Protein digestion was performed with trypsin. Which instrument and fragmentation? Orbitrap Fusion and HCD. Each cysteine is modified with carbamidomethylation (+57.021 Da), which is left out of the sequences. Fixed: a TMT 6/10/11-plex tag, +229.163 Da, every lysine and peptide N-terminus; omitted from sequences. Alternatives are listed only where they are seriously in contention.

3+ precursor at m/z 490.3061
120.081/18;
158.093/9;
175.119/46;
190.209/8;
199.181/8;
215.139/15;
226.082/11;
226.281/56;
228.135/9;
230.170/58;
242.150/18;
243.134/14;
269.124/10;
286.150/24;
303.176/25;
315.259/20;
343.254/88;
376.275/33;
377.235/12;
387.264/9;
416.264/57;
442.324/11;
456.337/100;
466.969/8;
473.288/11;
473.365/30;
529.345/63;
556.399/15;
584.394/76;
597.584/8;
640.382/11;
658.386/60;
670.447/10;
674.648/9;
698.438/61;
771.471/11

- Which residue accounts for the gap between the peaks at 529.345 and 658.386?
  Taking the difference yields 129.041, in agreement with glutamate (E), residue mass 129.043.

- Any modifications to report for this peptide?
  None.

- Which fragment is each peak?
    175.119 y1 +R
  303.176 y2 +Q
  416.264 y3 +L
  529.345 y4 +I
  658.386 y5 +E
  771.471 y6 +L
  343.254 b1 +L
  456.337 b2 +L
  584.394 b3 +Q
  698.438 b4 +N
  158.093 y1-NH3
  286.150 y2-NH3
  640.382 y5-H2O
  377.235 y6-H2O++
  315.259 a1
  556.399 a3
  670.447 a4
  215.139 internal-LE-CO
  228.135 internal-NL
  242.150 internal-LQ
  243.134 internal-LE
  230.170 whole tag

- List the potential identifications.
  LLQNLEILQR
Confidence: high

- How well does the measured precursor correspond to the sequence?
  Expected m/z 490.3065; deviation -0.8 ppm.

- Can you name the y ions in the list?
  y1, y2, y3, y4, y5 and y6.